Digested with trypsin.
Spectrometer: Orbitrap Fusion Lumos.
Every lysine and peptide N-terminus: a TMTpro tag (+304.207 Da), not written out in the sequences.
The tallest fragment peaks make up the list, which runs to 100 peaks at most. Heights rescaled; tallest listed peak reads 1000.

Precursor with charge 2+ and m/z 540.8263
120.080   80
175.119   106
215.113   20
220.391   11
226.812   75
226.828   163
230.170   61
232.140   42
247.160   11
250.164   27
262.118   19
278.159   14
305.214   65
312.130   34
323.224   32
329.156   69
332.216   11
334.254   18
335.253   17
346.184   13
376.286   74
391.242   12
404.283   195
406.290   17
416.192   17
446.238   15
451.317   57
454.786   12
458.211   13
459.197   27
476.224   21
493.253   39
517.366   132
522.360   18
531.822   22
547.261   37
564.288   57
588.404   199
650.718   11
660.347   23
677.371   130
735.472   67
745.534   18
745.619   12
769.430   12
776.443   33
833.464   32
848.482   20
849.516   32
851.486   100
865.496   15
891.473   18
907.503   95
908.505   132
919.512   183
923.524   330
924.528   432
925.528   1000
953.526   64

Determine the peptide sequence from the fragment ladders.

Precursor record: m/z 540.8263 | charge 2+ | neutral mass 1079.638 Da.

y series, read from the C-terminus, beginning at water plus a proton (19.018):
y1 175.119: +156.101 = R
y2 232.140: +57.021 = G
y3 346.184: +114.044 = N
y4 493.253: +147.069 = F
y5 564.288: +71.035 = A
y6 677.371: +113.083 = L/I
Last y -> MH+ (whole peptide): 403.27 = V with the terminal +304.21

Here is the b series, read from the N-terminus and starting from a proton (1.007):
b1 404.283: +403.276 = V with the terminal +304.21
b2 517.366: +113.083 = L/I
b3 588.404: +71.038 = A
b4 735.472: +147.068 = F
b5 849.516: +114.044 = N
Between the last b ion and the whole peptide (MH+ - H2O): 213.12 = a mass that would fit G + R, or N + V

The assignment is VIAFNGR, and calculation gives its mass as 1079.641 Da. Caveat: nothing in these steps tells L from I.

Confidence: very high
Marked peaks: 588.40 [b(3)] | 404.28 [b(1)] | 517.37 [b(2)] | 677.37 [y(6)] | 175.12 [y(1)] | 120.08 [imm F] | 376.29 [a(1)] | 329.16 [y(3)-NH3] | 735.47 [b(4)] | 305.21 [whole tag] | 564.29 [y(5)] | 232.14 [y(2)] | 493.25 [y(4)] | 547.26 [y(5)-NH3] | 849.52 [b(5)] | 660.35 [y(6)-NH3] | 531.82 [parent-H2O²⁺] | 476.22 [y(4)-NH3] | 215.11 [y(2)-NH3] | 446.24 [int. IAFN] | 346.18 [y(3)]